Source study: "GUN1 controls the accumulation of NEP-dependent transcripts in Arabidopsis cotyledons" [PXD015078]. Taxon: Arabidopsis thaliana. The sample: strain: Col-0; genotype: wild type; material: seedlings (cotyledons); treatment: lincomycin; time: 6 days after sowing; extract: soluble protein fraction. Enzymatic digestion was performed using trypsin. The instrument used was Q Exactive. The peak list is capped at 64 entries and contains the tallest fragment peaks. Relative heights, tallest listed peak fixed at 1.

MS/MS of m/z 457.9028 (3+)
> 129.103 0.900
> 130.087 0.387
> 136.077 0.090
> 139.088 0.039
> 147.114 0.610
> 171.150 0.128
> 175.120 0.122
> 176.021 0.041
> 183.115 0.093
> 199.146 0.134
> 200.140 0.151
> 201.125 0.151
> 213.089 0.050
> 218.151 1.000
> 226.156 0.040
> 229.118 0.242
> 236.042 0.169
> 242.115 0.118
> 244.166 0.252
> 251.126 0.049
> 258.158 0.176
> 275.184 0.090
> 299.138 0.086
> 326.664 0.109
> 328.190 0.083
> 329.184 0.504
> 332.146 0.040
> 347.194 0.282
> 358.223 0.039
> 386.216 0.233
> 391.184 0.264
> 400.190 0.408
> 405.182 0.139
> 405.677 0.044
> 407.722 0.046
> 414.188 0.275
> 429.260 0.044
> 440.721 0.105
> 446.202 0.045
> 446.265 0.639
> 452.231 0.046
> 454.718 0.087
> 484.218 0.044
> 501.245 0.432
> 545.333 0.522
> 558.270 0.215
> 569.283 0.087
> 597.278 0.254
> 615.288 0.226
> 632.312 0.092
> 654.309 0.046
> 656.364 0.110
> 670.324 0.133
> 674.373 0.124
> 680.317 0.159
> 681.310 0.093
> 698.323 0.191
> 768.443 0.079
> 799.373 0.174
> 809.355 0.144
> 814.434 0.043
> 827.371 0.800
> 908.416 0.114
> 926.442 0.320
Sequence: RTQDGGT[-18.0106]EVVEAK
Confidence: highly likely
Lower-ranked matches: n/a
Mods: dehydration on T7 | Chemical formula: C56H94N18O22 | Error: +5.5 ppm | Share of listed intensity explained: 78% | Cleavages seen: 11 of 12 | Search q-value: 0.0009 | Observed mass: 1370.687 Da
Assignments: 129.103 -> y1-H2O | 130.087 -> y1-NH3 | 147.114 -> y1 | 171.150 -> internal VV-CO | 199.146 -> internal VV | 200.140 -> y2-H2O | 201.125 -> y2-NH3 | 213.089 -> internal T[-18.0106]E | 218.151 -> y2 | 229.118 -> internal EV | 251.126 -> b4++ | 258.158 -> b2 | 328.190 -> internal EVV | 329.184 -> y3-H2O | 347.194 -> y3 | 358.223 -> a3 | 386.216 -> b3 | 405.182 -> b8-H2O++ | 405.677 -> b8-NH3++ | 407.722 -> y8++ | 414.188 -> b8++ | 446.265 -> y4 | 452.231 -> p-NH3+++ | 454.718 -> b9-H2O++ | 484.218 -> b4-NH3 | 501.245 -> b4 | 545.333 -> y5 | 558.270 -> b5 | 597.278 -> b6-H2O | 615.288 -> b6 | 656.364 -> y6-H2O | 674.373 -> y6 | 680.317 -> b7-H2O | 698.323 -> b7 | 799.373 -> a8 | 809.355 -> b8-H2O | 814.434 -> y8 | 827.371 -> b8 | 926.442 -> b9